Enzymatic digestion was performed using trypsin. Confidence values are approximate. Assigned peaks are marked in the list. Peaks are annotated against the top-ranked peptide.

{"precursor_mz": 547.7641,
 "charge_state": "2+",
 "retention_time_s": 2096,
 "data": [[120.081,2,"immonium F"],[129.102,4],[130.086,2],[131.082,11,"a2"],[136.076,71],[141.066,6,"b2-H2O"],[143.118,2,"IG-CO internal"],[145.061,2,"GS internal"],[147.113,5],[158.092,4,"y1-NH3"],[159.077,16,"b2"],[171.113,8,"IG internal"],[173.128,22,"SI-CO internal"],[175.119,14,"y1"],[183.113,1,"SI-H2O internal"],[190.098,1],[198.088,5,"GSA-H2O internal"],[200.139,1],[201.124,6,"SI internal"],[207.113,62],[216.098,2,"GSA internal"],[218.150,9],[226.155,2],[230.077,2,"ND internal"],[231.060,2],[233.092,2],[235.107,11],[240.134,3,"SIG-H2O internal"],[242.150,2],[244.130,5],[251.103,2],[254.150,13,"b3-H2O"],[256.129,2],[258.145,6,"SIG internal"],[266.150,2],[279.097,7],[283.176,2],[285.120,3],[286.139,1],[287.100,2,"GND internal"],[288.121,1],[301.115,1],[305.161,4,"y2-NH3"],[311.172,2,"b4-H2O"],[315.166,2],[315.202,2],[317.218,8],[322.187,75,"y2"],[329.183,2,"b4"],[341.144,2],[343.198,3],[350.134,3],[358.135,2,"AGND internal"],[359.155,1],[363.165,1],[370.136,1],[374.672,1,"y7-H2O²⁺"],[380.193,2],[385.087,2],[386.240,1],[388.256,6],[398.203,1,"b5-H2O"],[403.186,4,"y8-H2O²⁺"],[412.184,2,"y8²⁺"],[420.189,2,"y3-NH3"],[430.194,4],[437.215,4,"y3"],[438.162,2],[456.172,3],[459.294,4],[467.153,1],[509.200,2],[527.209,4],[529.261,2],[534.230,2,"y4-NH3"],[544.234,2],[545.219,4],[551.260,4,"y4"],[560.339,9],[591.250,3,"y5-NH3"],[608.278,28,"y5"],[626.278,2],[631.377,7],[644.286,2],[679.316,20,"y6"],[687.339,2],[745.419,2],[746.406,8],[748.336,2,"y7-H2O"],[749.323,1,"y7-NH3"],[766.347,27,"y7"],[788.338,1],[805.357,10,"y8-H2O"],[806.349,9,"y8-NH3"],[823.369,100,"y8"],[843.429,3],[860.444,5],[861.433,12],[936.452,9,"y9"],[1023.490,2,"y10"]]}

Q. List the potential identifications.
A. ASIGSAGNDFR 0.99

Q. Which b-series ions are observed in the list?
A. b2 and b4.

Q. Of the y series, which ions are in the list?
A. y1, y2, y3, y4, y5, y6, y7, y8, y9 and y10.